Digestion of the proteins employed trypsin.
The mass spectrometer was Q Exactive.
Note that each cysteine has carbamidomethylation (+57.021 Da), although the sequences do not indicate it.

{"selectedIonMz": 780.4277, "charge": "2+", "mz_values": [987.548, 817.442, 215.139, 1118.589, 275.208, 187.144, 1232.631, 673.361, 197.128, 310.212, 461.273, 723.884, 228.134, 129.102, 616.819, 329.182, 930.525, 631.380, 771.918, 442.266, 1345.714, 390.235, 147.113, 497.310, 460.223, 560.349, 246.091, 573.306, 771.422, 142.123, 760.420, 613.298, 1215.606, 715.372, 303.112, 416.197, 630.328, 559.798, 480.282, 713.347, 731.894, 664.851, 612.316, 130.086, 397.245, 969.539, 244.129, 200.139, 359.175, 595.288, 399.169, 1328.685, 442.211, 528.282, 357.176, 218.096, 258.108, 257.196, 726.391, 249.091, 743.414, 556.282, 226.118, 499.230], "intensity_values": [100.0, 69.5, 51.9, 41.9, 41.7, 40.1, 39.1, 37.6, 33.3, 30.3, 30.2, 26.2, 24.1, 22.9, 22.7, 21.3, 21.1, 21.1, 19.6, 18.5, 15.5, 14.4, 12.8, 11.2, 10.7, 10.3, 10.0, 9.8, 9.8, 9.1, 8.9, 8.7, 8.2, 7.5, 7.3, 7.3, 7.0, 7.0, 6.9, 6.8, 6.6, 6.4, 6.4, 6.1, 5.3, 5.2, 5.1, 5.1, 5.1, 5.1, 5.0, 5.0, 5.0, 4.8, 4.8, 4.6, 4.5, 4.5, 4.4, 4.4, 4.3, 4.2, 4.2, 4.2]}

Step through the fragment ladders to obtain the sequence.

Precursor m/z = 780.4277, charge = 2+, neutral mass = 1558.841 Da.

y ions in order from the C-terminus, measured from water plus a proton (19.018):
y1 147.113: +128.095 = K
y2 275.208: +128.095 = K
y3 390.235: +115.027 = D
y4 461.273: +71.038 = A
y6 631.380: +170.107 = possibly A + V, or G + L/I
y7 760.420: +129.040 = E
y8 817.442: +57.022 = G
y9 930.525: +113.083 = L/I
y10 987.548: +57.023 = G
y11 1118.589: +131.041 = M
y12 1232.631: +114.042 = N
y13 1345.714: +113.083 = L/I
Delta (MH+ - last y): 214.13 = possibly L/I + T

b ladder from the N-terminus, baseline proton = 1.007:
b2 215.139: +214.132 = possibly L/I + T
b4 442.266: +227.127 = possibly A + R, or L/I + N, or Q + V
b5 573.306: +131.040 = M
b6 630.328: +57.022 = G
b7 743.414: +113.086 = L/I

Partial sequence: [gap 214.132]LNMGLGE[gap 170.107]ADKK. I and L are not distinguished.

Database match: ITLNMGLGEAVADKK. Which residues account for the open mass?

214.132 Da is IT, whose residues add up to 214.132.
170.107 Da is AV, whose residues add up to 170.106.
Whole peptide: calculated 1558.839 Da, measured 1558.841.

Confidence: very high, 99%
Assigned peaks: y1-H2O (129.10), y1-NH3 (130.09), y1 (147.11), a2 (187.14), b2-H2O (197.13), LN-CO internal (200.14), b2 (215.14), NM-CO internal (218.10), LN internal (228.13), DK internal (244.13), NM internal (246.09), y2-H2O (257.20), GEA internal (258.11), y2 (275.21), NMG internal (303.11), b3-H2O (310.21), TLN internal (329.18), GLGE internal (357.18), LNM internal (359.18), y3 (390.24), LNMG internal (416.20), b4 (442.27), TLNM internal (460.22), y4 (461.27), b5-NH3 (556.28), y11 2+ (559.80), b5 (573.31), b6-H2O (612.32), b6-NH3 (613.30), y12 2+ (616.82), b6 (630.33), y6 (631.38), y13-NH3 2+ (664.85), y13 2+ (673.36), y14-NH3 2+ (715.37), y14 2+ (723.88), b7-NH3 (726.39), b7 (743.41), y7 (760.42), precursor-H2O 2+ (771.42), precursor-NH3 2+ (771.92), y8 (817.44), y9 (930.53), y10-H2O (969.54), y10 (987.55), y11 (1118.59), y12-NH3 (1215.61), y12 (1232.63), y13-NH3 (1328.69), y13 (1345.71)